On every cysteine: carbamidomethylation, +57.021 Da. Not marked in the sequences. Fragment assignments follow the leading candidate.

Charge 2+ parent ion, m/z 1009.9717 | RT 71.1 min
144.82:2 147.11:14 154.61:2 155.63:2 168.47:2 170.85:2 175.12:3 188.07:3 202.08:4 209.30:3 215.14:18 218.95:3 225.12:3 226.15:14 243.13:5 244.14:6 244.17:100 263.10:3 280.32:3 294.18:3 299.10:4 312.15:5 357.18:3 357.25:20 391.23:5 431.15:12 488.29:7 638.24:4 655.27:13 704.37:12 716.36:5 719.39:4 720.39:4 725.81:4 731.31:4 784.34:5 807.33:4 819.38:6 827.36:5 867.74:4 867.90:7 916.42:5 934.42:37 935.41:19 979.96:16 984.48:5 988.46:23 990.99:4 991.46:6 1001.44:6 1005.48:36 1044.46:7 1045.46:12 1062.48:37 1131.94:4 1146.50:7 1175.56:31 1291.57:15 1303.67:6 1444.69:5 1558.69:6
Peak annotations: y2 = 244.17 | y9 = 1062.48 | y8 = 934.42 | y10 = 1175.56 | y3 = 357.25 | a2 = 215.14 | y1 = 147.11 | y2-H2O = 226.15 | b6-H2O = 655.27 | int(SNND) = 431.15 | y6 = 704.37 | y9-NH3 = 1045.46 | y4 = 488.29 | y9-H2O = 1044.46 | y7 = 819.38 | y13-NH3 = 1558.69 | precursor-NH3 2+ = 1001.44 | b2 = 243.13 | b7-NH3 = 827.36 | y12-NH3 = 1444.69 | y8-H2O = 916.42 | b3-H2O = 312.15 | int(SN) = 202.08 | int(LQD) = 357.18 | b2-H2O = 225.12
Peptide matches:
#1 EISNNDK[Carbamyl]LQDDSEMLPK (confidence 0.95)
#2 [Carbamyl]-EISNNDKLQDDSEMLPK (confidence 0.05)
Positional isomers that this scan does not fully resolve.
Modifications: carbamylation on K7; Precursor error: +1.3 ppm; Share of listed intensity explained: 63%; Source protein: Nibrin (NBN, O60934); Protein positions: 636-652; Protein's organism: Homo sapiens; Residues whose order the peaks leave open: E1-I2, S3-K7, S12-E13

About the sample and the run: The sample was sourced from Homo sapiens. Conditions of this sample: strain: LoVo. The protease used was trypsin. Fragmentation = HCD.